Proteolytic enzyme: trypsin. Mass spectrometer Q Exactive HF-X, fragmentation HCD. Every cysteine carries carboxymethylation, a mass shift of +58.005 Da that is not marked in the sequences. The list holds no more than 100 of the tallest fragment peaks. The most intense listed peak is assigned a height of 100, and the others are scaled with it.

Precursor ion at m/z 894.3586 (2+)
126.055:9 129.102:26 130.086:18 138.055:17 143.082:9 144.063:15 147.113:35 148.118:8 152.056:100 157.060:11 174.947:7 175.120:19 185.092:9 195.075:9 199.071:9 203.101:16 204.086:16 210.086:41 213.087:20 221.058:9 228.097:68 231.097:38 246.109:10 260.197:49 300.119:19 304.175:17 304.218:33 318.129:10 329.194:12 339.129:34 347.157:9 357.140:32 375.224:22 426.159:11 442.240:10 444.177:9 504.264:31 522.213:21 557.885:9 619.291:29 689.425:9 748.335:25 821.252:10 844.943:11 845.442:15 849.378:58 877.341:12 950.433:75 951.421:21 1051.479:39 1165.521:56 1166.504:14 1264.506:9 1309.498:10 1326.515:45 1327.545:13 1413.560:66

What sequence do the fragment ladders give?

From precursor m/z 894.3586 and charge 2+, the neutral mass comes to 1786.703 Da.

y series, reading in from the C-terminus, initial value water plus a proton (19.018):
y1 147.113: +128.095 = K
y2 260.197: +113.084 = L/I
y3 375.224: +115.027 = D
y4 504.264: +129.040 = E
y5 619.291: +115.027 = D
y6 748.335: +129.044 = E
y7 849.378: +101.043 = T
y8 950.433: +101.055 = T
y9 1051.479: +101.046 = T
y10 1165.521: +114.042 = N
y12 1413.560: +248.039 = possibly C(+58.01) + S (order not shown)
MH+ minus the last y ion: 374.15 = a gap (residues unknown)

Putting the steps together: <374.15><248.039>NTTTEDEDLK. This is not a full sequence. L = Leu or Ile.

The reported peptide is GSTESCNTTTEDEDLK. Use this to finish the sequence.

GSTE accounts for the 374.15 gap (calc. 374.144).
SC[Carboxymethyl] accounts for the 248.039 gap (calc. 248.047).
The whole peptide comes to 1786.705 Da, against 1786.703 measured.

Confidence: 99%
Peaks accounted for: [(950.433, "y_8"), (228.097, "b_3-H2O"), (1413.560, "y_12"), (849.378, "y_7"), (1165.521, "y_10"), (260.197, "y_2"), (1326.515, "y_11"), (1051.479, "y_9"), (231.097, "int(TE)"), (147.113, "y_1"), (357.140, "b_4-H2O"), (504.264, "y_4"), (619.291, "y_5"), (129.102, "y_1-H2O"), (748.335, "y_6"), (375.224, "y_3"), (213.087, "int(TE-H2O)"), (300.119, "int(STE-H2O)"), (130.086, "y_1-NH3"), (203.101, "int(TT)"), (1309.498, "y_11-NH3"), (318.129, "int(STE)"), (821.252, "b_8-NH3"), (246.109, "b_3"), (185.092, "int(TT-H2O)"), (444.177, "b_5-H2O")]